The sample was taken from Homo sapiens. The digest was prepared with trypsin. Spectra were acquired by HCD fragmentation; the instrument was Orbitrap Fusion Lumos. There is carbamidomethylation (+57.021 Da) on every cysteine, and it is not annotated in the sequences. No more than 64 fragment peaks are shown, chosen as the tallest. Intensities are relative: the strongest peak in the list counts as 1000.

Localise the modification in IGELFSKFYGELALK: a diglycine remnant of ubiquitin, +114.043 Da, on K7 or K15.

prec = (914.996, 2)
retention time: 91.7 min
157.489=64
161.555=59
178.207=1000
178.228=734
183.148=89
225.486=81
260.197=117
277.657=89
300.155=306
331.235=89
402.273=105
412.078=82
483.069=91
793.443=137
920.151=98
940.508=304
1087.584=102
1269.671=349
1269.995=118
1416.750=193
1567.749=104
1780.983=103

K7 fits y2 at 260.197, y7 at 793.443 and y8 at 940.508; the alternative, K15, fails to. The answer is K7, corresponding to IGELFSK(+114.04)FYGELALK.

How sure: 99%
What each peak is: 1269.67 is y10, 300.16 is b3, 940.51 is y8, 1416.75 is y11, 793.44 is y7, 260.20 is y2, 331.24 is y3